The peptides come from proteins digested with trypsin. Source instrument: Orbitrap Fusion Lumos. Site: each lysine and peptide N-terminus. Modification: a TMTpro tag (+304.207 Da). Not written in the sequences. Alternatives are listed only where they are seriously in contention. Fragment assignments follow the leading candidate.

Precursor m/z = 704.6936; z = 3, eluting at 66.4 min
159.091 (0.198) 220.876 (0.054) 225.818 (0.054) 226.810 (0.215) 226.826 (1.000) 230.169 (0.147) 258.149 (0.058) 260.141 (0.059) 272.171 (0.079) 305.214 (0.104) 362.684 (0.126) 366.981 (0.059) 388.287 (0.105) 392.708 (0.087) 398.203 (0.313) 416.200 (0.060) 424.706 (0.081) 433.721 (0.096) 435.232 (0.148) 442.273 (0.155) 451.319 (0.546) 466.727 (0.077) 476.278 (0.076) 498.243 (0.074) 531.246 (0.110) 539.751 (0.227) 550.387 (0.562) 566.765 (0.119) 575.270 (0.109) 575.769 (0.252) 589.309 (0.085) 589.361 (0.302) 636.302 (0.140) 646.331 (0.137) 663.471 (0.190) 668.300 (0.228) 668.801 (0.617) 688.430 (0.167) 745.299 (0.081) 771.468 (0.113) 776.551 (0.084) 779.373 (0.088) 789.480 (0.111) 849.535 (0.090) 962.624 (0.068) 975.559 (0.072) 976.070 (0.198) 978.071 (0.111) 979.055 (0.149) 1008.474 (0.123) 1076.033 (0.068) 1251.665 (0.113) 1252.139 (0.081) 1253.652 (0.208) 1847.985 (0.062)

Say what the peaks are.
272.17 (y(2) +PR); 435.23 (y(3) +Y); 779.37 (y(6) +QTD); 1008.47 (y(8) +TQ); 476.28 (b(2) +NG); 589.36 (b(3) +L); 688.43 (b(4) +V); 789.48 (b(5) +T); 975.56 (b(6) +W); 771.47 (b(5)-18); 159.09 (imm. W); 305.21 (cleaved tag)

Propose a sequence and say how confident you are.
NGLVTWETQQTDYPR (prob. 0.99)